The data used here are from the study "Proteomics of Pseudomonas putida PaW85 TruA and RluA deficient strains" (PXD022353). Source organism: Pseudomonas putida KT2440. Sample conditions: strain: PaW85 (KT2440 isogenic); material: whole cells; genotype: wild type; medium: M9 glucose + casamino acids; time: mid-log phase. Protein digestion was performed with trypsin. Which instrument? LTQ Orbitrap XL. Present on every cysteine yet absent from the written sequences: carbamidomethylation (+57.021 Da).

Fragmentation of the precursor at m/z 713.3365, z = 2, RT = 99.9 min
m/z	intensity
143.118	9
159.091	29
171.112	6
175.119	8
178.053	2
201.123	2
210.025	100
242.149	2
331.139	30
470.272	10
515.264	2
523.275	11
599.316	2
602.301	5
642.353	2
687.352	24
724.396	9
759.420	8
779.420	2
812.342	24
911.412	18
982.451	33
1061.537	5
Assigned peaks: 175.12 = y1; 523.28 = y4; 812.34 = y6; 911.41 = y7; 982.45 = y8; 331.14 = b3; 515.26 = b5; 143.12 = internal AV-CO; 171.11 = internal AV; 470.27 = internal WIAV; 159.09 = immonium W
Hits:
1) SGWIAVCEPNHR | confident, 99%
Monoisotopic mass: 1424.6619 Da
Explained intensity: 52%
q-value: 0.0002
Protein: Transcriptional regulator, Cro/CI family (PP_3896, Q88G30)
Protein's organism: Pseudomonas putida
Precursor neutral mass: 1424.658 Da
Order taken from the database: S1-W3, C7-E8, P9-H11